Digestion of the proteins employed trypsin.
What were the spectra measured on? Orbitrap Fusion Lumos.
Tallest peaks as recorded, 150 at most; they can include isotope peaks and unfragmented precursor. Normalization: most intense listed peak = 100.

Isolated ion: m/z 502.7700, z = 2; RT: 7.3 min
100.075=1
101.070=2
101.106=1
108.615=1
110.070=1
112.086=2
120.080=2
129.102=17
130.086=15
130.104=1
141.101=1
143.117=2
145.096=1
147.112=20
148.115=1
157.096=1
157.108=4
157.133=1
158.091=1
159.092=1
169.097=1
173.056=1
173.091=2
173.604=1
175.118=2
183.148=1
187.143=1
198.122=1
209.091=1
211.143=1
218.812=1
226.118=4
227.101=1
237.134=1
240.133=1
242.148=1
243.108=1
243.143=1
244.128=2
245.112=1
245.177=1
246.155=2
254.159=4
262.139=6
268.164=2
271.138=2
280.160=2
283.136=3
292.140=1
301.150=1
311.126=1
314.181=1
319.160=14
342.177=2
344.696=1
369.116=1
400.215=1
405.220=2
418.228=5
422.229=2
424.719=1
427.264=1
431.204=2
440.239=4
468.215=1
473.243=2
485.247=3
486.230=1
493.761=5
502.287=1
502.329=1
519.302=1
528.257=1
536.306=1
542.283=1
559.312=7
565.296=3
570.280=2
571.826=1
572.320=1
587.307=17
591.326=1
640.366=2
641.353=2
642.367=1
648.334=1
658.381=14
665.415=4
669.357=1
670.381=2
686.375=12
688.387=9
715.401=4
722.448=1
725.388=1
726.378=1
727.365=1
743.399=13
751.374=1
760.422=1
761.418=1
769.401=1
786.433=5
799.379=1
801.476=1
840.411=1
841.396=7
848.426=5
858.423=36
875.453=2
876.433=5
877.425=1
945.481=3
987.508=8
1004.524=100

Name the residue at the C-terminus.
K = lysine.

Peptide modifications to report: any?
None.

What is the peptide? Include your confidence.
RPWFVGDK
ID confidence: 99%

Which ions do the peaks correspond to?
101.11 imm. K; 112.09 imm. R-NH3; 120.08 imm. F; 129.10 y1-H2O; 130.09 y1-NH3; 130.10 y1-H2O+i; 147.11 y1; 148.12 y1+i; 157.10 int. VG; 159.09 imm. W; 173.06 int. GD; 237.13 b2-NH3; 244.13 y2-H2O; 245.11 y2-NH3; 254.16 b2; 262.14 y2; 301.15 y3-H2O; 319.16 y3; 400.22 y4-H2O; 418.23 y4; 422.23 b3-H2O; 424.72 y7^2; 431.20 int. PWF; 440.24 b3; 493.76 prec-H2O^2; 559.31 a4; 565.30 y5; 570.28 b4-NH3; 587.31 b4; 658.38 a5; 686.38 b5; 715.40 a6; 725.39 b6-H2O; 743.40 b6; 751.37 y6; 840.41 b7-H2O; 841.40 b7-NH3; 848.43 y7; 858.42 b7; 1004.52 prec

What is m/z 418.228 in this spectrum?
The annotation at m/z 418.228 is y4, which stands for the last 4 residues (VGDK), charge 1+.

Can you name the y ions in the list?
y1, y2, y3, y4, y5, y6 and y7.